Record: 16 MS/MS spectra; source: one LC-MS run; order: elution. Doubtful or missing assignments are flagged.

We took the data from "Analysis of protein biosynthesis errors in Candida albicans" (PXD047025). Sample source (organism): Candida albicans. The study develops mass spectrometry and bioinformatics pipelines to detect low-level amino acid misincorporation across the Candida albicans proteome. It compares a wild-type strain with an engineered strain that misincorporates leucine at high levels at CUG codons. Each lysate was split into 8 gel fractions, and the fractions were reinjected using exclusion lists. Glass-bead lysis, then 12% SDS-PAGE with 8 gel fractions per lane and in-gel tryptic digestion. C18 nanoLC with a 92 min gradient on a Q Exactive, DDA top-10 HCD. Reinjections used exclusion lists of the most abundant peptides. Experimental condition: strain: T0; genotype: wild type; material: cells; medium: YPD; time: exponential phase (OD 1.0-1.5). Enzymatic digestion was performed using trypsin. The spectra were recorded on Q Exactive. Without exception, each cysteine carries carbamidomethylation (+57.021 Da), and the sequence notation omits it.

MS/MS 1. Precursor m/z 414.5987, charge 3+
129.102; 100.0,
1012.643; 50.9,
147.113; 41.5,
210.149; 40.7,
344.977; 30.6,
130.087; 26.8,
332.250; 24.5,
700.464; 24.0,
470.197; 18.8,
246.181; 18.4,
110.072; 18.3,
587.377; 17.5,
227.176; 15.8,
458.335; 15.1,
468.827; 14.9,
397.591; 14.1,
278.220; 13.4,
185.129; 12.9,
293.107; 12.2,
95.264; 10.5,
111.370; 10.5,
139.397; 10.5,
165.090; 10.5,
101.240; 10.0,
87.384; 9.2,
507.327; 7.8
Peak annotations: y1+ (147.11), y2+ (246.18), y4+ (458.34), y5+ (587.38), y6+ (700.46), y9+ (1012.64), y1-H2O+ (129.10), y1-NH3+ (130.09)
ID: KTPSKLEVIVK (99%)

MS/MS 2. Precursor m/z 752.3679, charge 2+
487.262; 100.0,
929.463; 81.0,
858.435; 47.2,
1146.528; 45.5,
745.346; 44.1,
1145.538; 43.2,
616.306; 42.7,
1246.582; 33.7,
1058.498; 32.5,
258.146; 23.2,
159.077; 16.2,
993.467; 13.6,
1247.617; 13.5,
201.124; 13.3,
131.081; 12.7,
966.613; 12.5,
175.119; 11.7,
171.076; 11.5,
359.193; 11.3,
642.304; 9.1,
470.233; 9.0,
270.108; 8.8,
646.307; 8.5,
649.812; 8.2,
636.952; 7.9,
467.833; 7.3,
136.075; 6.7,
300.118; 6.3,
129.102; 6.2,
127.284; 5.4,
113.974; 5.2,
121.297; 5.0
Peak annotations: y1+ (175.12), y4+ (487.26), y5+ (616.31), y6+ (745.35), y7+ (858.44), y8+ (929.46), y9+ (1058.50), y10+ (1145.54), y11+ (1246.58), b2+ (159.08), b3+ (258.15), b4+ (359.19), b7+ (646.31), y4-NH3+ (470.23), a2+ (131.08), int VT (201.12)
ID: SAVTSEALEEPSQR (99%)

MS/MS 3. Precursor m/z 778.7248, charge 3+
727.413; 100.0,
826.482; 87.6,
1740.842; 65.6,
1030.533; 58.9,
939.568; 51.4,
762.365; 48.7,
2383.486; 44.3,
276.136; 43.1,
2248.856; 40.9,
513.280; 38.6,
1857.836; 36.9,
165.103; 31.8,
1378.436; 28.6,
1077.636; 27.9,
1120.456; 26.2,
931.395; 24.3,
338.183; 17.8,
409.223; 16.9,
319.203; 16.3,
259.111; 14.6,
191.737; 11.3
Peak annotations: y3++ (165.10), y5+ (513.28), y7+ (727.41), y8+ (826.48), y9+ (939.57), b2+ (276.14), y4-NH3+ (409.22), y16-NH3+ (1740.84), b2-NH3+ (259.11), int SHL (338.18)
ID: FQSTINNHDNSHLVTISPGPR (90%)

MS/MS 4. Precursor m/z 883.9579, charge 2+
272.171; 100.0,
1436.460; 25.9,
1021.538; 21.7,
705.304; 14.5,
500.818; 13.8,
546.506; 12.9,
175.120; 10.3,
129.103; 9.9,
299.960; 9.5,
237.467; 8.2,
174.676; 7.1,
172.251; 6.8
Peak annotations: y1+ (175.12), y2+ (272.17), b9+ (1021.54)
ID: ADLVEHDKLPVYDPR (60%)

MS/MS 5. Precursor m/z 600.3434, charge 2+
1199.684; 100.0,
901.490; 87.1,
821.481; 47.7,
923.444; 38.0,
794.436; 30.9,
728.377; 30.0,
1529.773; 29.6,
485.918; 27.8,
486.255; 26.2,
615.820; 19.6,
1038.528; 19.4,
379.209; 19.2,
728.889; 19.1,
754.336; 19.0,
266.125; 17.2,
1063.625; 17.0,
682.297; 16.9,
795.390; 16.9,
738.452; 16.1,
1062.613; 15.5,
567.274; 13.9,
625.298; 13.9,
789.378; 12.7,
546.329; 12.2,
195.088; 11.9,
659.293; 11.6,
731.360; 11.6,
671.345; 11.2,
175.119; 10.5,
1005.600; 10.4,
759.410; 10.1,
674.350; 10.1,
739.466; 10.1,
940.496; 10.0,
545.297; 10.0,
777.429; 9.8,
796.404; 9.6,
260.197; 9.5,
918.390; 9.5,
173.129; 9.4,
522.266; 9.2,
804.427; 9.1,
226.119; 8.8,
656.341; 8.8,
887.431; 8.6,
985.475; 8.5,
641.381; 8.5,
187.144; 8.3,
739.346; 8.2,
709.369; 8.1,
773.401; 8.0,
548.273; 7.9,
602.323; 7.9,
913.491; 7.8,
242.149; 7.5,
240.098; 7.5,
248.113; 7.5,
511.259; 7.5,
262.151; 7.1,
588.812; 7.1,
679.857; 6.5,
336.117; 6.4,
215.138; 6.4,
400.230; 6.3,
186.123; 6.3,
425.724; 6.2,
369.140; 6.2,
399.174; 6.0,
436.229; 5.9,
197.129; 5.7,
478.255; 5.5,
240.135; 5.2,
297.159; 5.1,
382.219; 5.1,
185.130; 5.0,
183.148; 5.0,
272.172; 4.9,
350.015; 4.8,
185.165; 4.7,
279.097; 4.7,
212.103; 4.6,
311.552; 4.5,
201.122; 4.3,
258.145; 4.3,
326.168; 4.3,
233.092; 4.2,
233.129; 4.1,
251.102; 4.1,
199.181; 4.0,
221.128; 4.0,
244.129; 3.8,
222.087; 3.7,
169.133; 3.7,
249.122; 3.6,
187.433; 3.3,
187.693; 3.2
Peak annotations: y2+ (260.20), y7+ (821.48), y9+ (1005.60), y10+ (1062.61), b2+ (195.09), b3+ (266.13), b4+ (379.21), b8+ (777.43), b9+ (940.50), b3-H2O+ (248.11), b8-H2O+ (759.41), p+ (1199.68), y10+ 13C (1063.63)
ID: HGAIPLSTYLK (90%)

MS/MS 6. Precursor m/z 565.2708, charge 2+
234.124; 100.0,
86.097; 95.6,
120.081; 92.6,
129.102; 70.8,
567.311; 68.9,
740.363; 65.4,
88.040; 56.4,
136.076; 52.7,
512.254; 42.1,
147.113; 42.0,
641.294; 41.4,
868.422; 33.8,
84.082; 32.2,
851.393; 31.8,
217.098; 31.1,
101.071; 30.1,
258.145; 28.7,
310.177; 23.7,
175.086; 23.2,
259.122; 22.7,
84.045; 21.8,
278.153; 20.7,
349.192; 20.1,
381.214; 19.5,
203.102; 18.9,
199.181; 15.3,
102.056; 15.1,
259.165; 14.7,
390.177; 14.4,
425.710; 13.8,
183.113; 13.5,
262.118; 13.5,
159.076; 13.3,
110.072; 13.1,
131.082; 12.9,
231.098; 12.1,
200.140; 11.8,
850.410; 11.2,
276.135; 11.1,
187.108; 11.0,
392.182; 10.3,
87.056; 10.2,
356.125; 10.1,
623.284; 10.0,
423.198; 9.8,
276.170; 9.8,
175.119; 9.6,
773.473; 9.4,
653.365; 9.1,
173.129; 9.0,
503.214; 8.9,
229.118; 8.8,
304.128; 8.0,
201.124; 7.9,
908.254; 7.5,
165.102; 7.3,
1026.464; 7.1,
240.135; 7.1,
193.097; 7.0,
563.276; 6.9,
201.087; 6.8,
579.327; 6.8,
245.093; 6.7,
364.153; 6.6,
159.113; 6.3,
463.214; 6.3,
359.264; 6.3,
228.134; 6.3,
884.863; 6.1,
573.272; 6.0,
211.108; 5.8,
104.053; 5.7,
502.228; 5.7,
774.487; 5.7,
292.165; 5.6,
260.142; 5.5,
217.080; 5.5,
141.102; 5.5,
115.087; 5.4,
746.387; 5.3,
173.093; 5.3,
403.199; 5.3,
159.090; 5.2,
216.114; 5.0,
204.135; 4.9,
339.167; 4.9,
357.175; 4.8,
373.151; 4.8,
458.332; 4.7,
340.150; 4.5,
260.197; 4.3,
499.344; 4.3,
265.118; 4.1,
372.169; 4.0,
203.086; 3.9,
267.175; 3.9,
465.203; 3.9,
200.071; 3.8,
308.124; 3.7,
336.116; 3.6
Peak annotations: y1+ (147.11), y2+ (278.15), y3+ (349.19), y4+ (512.25), y5+ (641.29), y6+ (740.36), y7+ (868.42), b2+ (262.12), b3+ (390.18), y1-H2O+ (129.10), y2-H2O+ (260.14), y5-H2O+ (623.28), y7-H2O+ (850.41), y7-NH3+ (851.39), y7-H2O++ (425.71), b2-NH3+ (245.09), b3-H2O+ (372.17), b3-NH3+ (373.15), a1+ (87.06), a2+ (234.12), int QVE-H2O (339.17), int QVE (357.18), int EYA (364.15), int VEY (392.18), E-H2O immonium (84.05), K-NH3 immonium (84.08), Q immonium (101.07), E immonium (102.06), M immonium (104.05), F immonium (120.08), Y immonium (136.08)
ID: NFQVEYAMK (99%)

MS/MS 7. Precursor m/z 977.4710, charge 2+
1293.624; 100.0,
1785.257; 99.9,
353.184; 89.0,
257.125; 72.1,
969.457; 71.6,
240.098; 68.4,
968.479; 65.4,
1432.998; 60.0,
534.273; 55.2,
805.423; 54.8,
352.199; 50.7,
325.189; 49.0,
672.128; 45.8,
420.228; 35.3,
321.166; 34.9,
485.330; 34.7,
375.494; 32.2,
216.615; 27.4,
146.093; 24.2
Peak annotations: y3+ (420.23), y4+ (534.27), y7+ (805.42), b2+ (257.13), b2-NH3+ (240.10), b3-H2O+ (352.20), b3-NH3+ (353.18), p-H2O++ (968.48)
ID: QQLATTNDYNGTINCLK (90%)

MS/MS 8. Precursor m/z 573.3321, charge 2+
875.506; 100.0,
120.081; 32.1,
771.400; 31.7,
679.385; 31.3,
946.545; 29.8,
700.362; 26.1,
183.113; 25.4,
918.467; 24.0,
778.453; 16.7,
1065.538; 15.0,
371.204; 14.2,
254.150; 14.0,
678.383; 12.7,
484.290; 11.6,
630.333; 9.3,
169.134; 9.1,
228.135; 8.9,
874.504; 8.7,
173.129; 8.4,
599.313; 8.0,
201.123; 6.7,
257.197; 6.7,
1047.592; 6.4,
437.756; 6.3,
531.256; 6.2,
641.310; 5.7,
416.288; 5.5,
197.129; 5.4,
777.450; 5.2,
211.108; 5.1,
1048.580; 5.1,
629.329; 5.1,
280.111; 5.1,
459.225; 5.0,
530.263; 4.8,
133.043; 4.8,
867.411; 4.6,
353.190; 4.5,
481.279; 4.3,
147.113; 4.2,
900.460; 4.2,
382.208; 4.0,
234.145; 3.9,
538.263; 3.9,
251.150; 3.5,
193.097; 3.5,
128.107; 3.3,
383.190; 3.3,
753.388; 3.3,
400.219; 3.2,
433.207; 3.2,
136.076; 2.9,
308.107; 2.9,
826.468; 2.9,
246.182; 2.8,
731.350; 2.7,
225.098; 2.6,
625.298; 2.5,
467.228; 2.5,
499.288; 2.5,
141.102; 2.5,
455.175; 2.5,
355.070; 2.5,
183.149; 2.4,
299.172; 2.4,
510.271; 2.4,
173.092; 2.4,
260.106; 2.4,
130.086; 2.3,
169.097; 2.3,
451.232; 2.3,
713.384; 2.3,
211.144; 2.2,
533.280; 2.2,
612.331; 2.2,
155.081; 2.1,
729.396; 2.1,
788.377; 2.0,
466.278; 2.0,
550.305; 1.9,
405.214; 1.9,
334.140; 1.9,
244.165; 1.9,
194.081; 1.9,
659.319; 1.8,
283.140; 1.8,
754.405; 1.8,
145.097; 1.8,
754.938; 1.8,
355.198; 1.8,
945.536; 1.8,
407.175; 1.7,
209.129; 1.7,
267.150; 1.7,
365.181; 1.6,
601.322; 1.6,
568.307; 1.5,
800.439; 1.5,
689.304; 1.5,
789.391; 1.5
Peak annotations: y1+ (147.11), y2+ (246.18), y4+ (416.29), y6+ (678.38), y7+ (777.45), y8+ (874.50), y8++ (437.76), y9+ (945.54), b2+ (201.12), y1-NH3+ (130.09), b2-H2O+ (183.11), b3-H2O+ (254.15), a2+ (173.13), a3+ (244.17), int FDA (334.14), int VFDA (433.21), int PVFD (459.23), int PVFDA (530.26), int PVFDAV (629.33), F immonium (120.08)
ID: VTAPVFDAVVK (99%)

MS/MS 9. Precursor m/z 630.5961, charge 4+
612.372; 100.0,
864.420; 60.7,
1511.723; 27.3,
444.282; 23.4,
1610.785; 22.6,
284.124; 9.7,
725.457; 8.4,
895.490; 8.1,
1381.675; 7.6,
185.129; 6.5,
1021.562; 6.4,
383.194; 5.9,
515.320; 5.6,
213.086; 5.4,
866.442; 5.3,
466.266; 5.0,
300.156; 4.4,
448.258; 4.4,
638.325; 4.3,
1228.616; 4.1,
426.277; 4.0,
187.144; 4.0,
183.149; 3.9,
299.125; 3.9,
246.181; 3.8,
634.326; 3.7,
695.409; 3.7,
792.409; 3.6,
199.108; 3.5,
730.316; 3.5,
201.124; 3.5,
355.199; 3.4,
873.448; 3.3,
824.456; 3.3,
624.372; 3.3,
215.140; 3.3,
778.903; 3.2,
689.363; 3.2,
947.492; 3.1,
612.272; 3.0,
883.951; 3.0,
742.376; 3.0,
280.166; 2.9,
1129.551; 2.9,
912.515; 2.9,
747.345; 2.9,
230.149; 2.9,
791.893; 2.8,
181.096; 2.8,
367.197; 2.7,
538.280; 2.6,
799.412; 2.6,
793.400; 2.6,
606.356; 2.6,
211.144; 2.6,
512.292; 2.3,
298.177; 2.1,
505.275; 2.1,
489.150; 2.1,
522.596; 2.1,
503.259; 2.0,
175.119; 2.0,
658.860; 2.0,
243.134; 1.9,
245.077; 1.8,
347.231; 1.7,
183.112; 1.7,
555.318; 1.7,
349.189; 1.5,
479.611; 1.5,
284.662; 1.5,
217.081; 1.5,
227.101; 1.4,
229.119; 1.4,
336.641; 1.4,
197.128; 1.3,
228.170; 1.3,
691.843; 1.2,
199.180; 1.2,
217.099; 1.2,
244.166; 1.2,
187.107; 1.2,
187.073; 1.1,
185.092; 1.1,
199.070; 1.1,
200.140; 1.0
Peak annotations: y2+ (246.18), y3+ (347.23), y4+ (444.28), y5+ (515.32), y6+ (612.37), y7+ (725.46), b2+ (185.13), b7+ (695.41), y2-H2O+ (228.17), y6-NH3++ (298.18), int PDA (284.12), int PAPT (367.20), int PDAV (383.19), int PAPTV (466.27), int DEDE (489.15), int PDAVKI (624.37)
ID: ALPDAVKIAEAKDEDEVIPAPTVK (90%)

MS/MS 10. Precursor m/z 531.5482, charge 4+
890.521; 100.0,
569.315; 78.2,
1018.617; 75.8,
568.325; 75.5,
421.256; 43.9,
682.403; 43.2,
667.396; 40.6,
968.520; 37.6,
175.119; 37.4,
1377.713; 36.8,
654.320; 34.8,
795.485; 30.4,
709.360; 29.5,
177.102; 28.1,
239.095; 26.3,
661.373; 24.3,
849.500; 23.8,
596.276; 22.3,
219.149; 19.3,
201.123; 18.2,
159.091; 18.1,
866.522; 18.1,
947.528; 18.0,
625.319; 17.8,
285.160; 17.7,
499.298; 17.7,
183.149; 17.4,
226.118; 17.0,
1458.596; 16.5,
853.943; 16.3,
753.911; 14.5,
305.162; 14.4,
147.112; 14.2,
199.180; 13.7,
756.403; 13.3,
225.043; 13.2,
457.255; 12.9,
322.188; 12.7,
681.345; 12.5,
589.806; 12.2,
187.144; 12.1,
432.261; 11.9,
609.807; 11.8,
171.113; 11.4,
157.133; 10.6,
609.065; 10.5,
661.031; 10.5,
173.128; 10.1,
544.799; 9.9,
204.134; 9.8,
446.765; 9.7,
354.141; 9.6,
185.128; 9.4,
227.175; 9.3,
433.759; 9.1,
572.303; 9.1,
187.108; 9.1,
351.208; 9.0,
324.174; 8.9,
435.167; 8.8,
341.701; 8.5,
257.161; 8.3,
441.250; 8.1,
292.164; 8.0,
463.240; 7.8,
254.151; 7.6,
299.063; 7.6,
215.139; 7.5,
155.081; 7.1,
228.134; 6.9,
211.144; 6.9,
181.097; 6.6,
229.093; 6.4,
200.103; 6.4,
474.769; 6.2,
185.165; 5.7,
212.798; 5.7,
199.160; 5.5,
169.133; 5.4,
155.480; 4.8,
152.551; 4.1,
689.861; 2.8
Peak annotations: y1+ (175.12), y3+ (432.26), y4+ (569.32), y4++ (285.16), y5+ (682.40), y5++ (341.70), y5+++ (228.13), y6+ (795.49), y7+ (866.52), y7++ (433.76), y17+++ (661.03), b3+ (200.10), y7-NH3+ (849.50)
ID: AAGLADRLDLNFALIHKER (90%)
Likely also present: SEHELIKNNLGPQVFVFR, charge 4, m/z 532.54; its peaks: y2+ (322.19), b3+ (354.14), y3+ (421.26), y4+ (568.33), y5+ (667.40)

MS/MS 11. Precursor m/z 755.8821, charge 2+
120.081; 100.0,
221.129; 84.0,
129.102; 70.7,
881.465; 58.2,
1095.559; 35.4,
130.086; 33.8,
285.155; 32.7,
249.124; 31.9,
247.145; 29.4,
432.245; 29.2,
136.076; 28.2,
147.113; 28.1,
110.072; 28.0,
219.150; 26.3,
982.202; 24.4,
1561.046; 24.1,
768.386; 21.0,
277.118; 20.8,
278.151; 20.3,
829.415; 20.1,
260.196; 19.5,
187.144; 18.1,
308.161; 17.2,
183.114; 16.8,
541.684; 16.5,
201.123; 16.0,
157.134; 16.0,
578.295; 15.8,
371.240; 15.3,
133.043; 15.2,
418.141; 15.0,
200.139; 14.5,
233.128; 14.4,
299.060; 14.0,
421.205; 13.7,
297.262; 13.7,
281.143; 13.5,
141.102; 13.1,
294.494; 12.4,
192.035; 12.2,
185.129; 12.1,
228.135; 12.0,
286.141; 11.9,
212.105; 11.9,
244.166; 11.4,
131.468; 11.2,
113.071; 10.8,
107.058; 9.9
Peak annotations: y1+ (147.11), y7+ (768.39), y8+ (881.47), y10+ (1095.56), b2+ (228.14), b3+ (285.16), y1-H2O+ (129.10), y1-NH3+ (130.09), y5-H2O+ (578.30), a2+ (200.14), int NGMD (418.14), Y immonium (136.08)
ID: INGMDVLATYQASK (90%)

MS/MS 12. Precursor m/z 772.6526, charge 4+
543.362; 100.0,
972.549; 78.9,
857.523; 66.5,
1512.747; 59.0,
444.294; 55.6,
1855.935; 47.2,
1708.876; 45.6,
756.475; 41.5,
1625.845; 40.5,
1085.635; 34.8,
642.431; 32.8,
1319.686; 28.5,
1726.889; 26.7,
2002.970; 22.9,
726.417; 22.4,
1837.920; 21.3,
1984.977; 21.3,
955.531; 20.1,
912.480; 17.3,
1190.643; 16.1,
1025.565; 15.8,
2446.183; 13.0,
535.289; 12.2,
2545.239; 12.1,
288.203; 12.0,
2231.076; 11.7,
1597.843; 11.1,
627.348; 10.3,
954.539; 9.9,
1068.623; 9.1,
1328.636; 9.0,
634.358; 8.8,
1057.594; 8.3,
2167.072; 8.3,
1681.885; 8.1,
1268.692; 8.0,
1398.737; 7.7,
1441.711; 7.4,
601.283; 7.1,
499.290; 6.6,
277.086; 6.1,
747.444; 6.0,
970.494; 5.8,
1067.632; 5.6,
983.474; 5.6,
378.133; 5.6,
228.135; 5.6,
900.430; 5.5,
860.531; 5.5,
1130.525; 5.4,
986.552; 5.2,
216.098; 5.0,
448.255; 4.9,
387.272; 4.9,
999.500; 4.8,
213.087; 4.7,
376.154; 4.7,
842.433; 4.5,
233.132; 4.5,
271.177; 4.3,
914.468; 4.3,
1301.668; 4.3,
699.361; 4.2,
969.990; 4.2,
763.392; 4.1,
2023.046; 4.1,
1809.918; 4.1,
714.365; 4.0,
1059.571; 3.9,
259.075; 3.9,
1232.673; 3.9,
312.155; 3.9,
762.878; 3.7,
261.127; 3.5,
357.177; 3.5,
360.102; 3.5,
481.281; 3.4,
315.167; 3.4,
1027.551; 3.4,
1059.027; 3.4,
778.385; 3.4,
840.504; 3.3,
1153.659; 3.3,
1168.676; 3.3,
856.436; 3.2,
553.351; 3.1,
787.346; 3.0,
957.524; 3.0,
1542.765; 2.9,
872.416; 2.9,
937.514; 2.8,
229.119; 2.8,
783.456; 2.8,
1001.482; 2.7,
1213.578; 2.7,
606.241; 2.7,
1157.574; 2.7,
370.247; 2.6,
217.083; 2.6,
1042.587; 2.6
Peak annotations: y2+ (288.20), y3+ (387.27), y4+ (444.29), y5+ (543.36), y6+ (642.43), y7+ (756.48), y8+ (857.52), y9+ (972.55), y10+ (1085.64), y11+ (1232.67), b4+ (370.25), b5+ (499.29), b6+ (627.35), b7+ (726.42), b9+ (912.48), b10+ (1025.57), b11+ (1153.66), b12+ (1268.69), b14+ (1512.75), b15+ (1625.85), b16+ (1726.89), b17+ (1855.94), b18+ (2002.97), b20+ (2231.08), b22+ (2446.18), b23+ (2545.24), y2-NH3+ (271.18), y8-NH3+ (840.50), y9-H2O+ (954.54), y9-NH3+ (955.53), y10-H2O+ (1067.63), y11-CH4SO+ (1168.68), b5-H2O+ (481.28), b16-H2O+ (1708.88), b17-H2O+ (1837.92), b20-CH4SO+ (2167.07), a15+ (1597.84), int TN (216.10), int DT (217.08), int QV (228.14), int DI (229.12), int M(+15.99)L-CO (233.13), int EM(+15.99)-H2O (259.08), int M(+15.99)L (261.13), int EM(+15.99) (277.09), int GKE (315.17), int EQV (357.18), int DED (360.10), int M(+15.99)LD (376.15), int TEM(+15.99) (378.13)
ID: ALGKEQVGELKDEDITEM(+15.99)LDTNVVGVIR (99%)

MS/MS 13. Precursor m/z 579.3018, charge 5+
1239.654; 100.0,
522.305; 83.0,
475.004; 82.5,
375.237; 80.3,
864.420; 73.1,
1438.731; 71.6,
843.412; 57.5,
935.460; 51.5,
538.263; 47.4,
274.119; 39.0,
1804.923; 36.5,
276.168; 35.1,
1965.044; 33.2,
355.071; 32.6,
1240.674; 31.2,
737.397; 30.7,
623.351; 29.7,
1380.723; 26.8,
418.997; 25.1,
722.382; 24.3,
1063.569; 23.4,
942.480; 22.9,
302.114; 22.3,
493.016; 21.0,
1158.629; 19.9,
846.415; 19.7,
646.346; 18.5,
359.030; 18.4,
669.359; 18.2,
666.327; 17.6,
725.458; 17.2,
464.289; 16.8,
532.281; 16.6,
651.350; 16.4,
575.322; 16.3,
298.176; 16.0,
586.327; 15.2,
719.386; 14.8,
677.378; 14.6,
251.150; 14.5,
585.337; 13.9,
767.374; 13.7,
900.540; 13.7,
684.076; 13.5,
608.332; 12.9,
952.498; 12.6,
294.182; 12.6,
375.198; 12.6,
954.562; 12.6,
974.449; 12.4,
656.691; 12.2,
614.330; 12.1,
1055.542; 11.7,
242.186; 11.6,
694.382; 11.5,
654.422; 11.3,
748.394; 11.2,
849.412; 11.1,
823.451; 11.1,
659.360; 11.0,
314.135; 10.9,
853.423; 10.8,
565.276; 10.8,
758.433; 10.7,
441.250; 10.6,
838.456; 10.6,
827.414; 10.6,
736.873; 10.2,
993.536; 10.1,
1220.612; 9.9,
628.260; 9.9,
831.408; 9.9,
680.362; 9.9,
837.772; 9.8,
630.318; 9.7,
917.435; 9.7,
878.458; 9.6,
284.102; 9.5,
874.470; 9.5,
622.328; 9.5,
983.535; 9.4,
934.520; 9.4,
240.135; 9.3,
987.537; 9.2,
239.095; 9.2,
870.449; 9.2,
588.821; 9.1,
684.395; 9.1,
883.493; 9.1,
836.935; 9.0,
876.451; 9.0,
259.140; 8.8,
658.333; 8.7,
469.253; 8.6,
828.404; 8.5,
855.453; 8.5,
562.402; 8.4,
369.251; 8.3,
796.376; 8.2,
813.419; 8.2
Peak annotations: y2+ (294.18), y3+ (441.25), y5+ (677.38), y7+ (934.52), y8+ (1063.57), y8++ (532.28), y11+ (1380.72), y12++ (748.39), y16+++ (622.33), y17++ (983.54), y23+++ (870.45), b16++ (813.42), y4-H2O+ (522.31)
ID: VSPTDQGELTGALKDLGFEKEHVFKF (90%)

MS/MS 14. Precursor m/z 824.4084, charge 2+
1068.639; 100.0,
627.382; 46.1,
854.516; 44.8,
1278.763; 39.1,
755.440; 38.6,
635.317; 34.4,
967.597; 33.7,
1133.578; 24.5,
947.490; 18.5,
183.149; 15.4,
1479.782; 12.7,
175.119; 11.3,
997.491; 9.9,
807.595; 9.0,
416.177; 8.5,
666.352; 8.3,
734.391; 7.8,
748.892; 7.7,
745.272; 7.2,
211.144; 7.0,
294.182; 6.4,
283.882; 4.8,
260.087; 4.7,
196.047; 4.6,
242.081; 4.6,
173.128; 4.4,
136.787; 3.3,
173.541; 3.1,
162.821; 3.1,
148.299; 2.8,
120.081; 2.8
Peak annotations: y1+ (175.12), y5+ (635.32), y6+ (734.39), y8+ (947.49), y9+ (1133.58), b4+ (416.18), F immonium (120.08)
ID: ATQDVWNVVPDFTR (90%)

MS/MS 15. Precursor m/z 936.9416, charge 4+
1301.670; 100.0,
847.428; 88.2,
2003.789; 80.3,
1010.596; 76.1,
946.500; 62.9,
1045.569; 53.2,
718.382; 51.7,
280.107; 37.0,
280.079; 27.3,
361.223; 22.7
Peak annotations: y3+ (361.22), y6+ (718.38), y7+ (847.43), y8+ (946.50), y9+ (1045.57)
ID: KAEDEEEDEGEIDETGLDPKDIEIVVEQTQVSR (60%)

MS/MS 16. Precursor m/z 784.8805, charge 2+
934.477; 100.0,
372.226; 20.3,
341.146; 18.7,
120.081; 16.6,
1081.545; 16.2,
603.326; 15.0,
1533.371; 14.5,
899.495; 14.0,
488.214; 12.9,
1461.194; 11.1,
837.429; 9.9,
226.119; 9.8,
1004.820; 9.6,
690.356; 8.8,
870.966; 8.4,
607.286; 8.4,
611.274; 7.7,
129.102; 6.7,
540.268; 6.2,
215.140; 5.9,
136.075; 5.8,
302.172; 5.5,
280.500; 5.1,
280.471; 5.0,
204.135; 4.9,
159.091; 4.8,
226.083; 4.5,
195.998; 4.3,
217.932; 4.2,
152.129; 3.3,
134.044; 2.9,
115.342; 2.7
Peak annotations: y5+ (603.33), y6+ (690.36), y7+ (837.43), y8+ (934.48), y9+ (1081.55), b4+ (488.21), int PQ (226.12), int PQD (341.15), F immonium (120.08)
ID: FPQDFPFSPPSFR (90%)